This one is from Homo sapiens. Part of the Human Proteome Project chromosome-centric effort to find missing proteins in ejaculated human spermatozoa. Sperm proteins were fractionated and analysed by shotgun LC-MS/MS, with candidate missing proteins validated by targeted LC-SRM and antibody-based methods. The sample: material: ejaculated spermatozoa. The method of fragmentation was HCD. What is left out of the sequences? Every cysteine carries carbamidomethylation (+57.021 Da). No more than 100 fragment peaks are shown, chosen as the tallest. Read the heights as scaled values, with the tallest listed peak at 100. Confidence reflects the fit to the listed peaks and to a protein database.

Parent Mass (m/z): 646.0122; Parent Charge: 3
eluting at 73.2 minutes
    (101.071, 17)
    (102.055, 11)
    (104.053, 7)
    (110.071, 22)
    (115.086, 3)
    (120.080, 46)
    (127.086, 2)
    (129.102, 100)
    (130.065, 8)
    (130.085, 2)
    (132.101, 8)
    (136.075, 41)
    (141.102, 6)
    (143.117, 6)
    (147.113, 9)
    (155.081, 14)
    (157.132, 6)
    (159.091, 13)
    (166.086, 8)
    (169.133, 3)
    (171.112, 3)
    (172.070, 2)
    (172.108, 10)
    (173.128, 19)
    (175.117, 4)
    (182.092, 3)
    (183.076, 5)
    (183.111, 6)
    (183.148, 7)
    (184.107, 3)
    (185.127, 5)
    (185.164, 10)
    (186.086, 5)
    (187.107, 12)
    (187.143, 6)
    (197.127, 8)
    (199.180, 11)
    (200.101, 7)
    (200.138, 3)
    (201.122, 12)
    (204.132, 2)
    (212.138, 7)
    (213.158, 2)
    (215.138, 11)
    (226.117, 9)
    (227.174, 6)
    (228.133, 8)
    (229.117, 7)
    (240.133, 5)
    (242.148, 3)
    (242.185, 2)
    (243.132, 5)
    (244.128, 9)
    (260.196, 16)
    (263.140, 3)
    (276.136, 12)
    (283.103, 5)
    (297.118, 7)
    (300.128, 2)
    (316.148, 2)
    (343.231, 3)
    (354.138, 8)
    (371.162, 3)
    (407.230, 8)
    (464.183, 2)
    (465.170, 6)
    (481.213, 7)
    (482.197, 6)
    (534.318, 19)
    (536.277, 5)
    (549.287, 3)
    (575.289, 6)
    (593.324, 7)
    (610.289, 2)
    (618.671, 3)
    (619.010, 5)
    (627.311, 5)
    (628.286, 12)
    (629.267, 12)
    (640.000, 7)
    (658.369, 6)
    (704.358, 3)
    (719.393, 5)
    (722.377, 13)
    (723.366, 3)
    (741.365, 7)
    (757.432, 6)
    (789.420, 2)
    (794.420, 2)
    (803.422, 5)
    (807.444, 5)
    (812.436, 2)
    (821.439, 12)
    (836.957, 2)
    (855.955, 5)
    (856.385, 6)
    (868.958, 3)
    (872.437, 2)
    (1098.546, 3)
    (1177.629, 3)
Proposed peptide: QANGQFIDKLVESVM(+15.99)KL - 0.99
Modified residues: oxidation on M15 | Formula: C85H142N22O27S | Precursor mass error: +0.6 ppm | Matched intensity: 35% | Source protein: A-kinase anchor protein 4 (AKAP4, Q5JQC9) | Location: 691-707 | Taxon: Homo sapiens | Neutral mass: 1935.015 Da
Marked peaks: a1 at 101.071, Imm-E at 102.055, Imm-M at 104.053, Imm-F at 120.080, y1 at 132.101, a2 at 172.108, b2-H2O at 182.092, b2-NH3 at 183.076, b2 at 200.101, y2-H2O at 242.185, y2 at 260.196, b3-NH3 at 297.118, int(NGQ) at 300.128, int(VES) at 316.148, y3-CH4SO at 343.231, b4-NH3 at 354.138, b4 at 371.162, y3 at 407.230, b5-H2O at 481.213, b5-NH3 at 482.197, b10-H2O^2+ at 549.287, y5 at 593.324, b6-H2O at 628.286, b6-NH3 at 629.267, precursor-H2O^3+ at 640.000, y6-CH4SO at 658.369, y6-H2O at 704.358, y12^2+ at 719.393, y6 at 722.377, b7-H2O at 741.365, y7-H2O at 803.422, y7 at 821.439, y15-CH4SO^2+ at 836.957, b8-H2O at 856.385, y15^2+ at 868.958, b10-NH3 at 1098.546, y10 at 1177.629